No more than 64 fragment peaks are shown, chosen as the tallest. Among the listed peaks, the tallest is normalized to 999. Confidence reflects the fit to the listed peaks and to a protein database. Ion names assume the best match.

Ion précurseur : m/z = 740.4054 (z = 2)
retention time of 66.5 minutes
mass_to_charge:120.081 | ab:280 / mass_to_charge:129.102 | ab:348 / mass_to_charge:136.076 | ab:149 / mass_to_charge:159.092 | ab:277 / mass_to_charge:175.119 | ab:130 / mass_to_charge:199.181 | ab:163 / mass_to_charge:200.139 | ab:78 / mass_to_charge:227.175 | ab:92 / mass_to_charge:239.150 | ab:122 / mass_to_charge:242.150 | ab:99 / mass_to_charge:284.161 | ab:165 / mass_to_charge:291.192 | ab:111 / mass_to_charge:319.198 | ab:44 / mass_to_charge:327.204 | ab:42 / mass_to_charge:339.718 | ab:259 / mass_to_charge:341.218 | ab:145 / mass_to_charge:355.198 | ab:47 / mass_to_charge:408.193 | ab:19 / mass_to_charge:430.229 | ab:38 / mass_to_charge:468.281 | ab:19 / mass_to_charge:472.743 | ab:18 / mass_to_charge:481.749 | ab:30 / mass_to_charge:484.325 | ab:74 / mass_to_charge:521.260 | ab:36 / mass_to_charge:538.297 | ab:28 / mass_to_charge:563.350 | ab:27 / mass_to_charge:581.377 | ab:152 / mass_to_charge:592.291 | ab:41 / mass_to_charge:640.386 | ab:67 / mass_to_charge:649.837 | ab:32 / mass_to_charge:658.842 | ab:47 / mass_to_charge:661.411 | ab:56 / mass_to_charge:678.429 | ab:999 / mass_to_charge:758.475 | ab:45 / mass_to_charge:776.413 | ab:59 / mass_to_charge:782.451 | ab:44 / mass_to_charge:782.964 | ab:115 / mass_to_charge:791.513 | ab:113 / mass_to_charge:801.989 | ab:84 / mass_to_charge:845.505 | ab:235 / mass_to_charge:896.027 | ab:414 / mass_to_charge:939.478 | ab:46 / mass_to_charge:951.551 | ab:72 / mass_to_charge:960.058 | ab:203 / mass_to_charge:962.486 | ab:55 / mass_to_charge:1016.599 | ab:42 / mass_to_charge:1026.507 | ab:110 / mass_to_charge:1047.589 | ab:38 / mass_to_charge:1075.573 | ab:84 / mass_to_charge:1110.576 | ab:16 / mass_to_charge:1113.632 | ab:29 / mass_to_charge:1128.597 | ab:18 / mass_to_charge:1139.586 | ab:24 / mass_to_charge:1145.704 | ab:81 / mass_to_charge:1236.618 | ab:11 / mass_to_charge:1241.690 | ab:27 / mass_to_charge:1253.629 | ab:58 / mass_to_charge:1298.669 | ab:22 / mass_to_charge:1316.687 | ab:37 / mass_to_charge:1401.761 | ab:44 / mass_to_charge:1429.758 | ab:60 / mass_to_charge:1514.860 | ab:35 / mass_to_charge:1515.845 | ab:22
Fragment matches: 521.260 is y5, 592.291 is y6 +A, 776.413 is y8 +AL, 939.478 is y9 +Y, 1026.507 is y10 +S, 1139.586 is y11 +I, 1253.629 is y12 +N, 227.175 is b2 +II, 341.218 is b3 +N, 129.102 is y1-H2O, 1236.618 is y12-NH3, 1316.687 is b13-NH3, 199.181 is a2, 136.076 is imm. Y
ID: IINISYALASEASK
Reliability: good, 90%
Alternatives: n/a
Modifications: none; Chemical formula: C66H110N16O22; Calculated monoisotopic mass: 1478.7981 Da; Order taken from the database: A7-L8, S10-K14
Likely co-fragmented peptide: TSLQTSSTRIPGSIIPPPLVR (3+), giving 175.119 is y1, 430.229 is b4, 484.325 is y4, 581.377 is y5, 678.429 is y6, 791.513 is y7, 962.486 is b9, 1075.573 is b10, 1145.704 is y11, 1429.758 is b14

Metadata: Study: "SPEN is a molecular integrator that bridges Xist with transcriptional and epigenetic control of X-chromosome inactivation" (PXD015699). The sample under study is from Mus musculus. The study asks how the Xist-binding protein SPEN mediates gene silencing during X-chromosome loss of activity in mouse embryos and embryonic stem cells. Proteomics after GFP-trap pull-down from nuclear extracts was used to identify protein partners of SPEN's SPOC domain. The sample: material: nuclear extract; extract: GFP-trap immunoprecipitate. The digesting enzyme was trypsin. MS2 spectra: HCD, acquired on Q Exactive HF-X.